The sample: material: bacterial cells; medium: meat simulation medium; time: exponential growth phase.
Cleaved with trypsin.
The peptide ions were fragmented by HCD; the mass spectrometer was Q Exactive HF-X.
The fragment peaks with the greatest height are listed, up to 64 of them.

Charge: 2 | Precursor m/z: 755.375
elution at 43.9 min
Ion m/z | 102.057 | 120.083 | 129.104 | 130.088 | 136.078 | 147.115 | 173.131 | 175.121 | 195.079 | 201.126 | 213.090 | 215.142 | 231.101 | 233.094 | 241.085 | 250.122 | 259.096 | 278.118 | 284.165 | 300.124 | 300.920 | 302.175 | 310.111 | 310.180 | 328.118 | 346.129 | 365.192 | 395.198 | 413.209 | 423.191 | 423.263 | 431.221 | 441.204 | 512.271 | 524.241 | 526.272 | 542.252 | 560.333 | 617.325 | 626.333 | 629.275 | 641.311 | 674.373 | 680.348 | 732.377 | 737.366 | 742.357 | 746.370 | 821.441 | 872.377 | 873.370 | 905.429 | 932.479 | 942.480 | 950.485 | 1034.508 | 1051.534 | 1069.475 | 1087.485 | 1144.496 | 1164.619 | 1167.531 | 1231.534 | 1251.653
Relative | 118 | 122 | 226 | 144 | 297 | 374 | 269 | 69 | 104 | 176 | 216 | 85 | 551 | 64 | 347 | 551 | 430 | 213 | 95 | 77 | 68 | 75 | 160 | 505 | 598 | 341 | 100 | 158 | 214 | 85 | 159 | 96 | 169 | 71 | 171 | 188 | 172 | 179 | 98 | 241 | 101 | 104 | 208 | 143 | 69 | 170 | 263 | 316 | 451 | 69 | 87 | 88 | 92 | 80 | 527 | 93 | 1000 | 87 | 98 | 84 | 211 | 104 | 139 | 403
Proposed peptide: EESLTEFNHIYK
Chance of being right: 99%
Other contenders: none
Elemental formula: C68H100N16O23; Explained intensity: 71%; Cleavages seen: 9 of 11; Protein: Arginine--tRNA ligase (argS, A0AAW9K761); Stretches of unproven order: N8-H9
Fragment matches: 147.115 [y1] | 310.180 [y2] | 423.263 [y3] | 674.373 [y5] | 821.441 [y6] | 950.485 [y7] | 1051.534 [y8] | 526.272 [y8^2] | 1164.619 [y9] | 1251.653 [y10] | 626.333 [y10^2] | 259.096 [b2] | 346.129 [b3] | 1087.485 [b9] | 129.104 [y1-H2O] | 130.088 [y1-NH3] | 932.479 [y7-H2O] | 1034.508 [y8-NH3] | 617.325 [y10-H2O^2] | 241.085 [b2-H2O] | 328.118 [b3-H2O] | 441.204 [b4-H2O] | 542.252 [b5-H2O] | 1069.475 [b9-H2O] | 102.057 [a1] | 231.101 [a2] | 746.370 [p-H2O^2] | 173.131 [internal SL-CO] | 201.126 [internal SL] | 215.142 [internal LT] | 284.165 [internal SLT-H2O] | 302.175 [internal SLT] | 431.221 [internal ESLT] | 512.271 [internal FNHI] | 120.083 [immonium F] | 136.078 [immonium Y]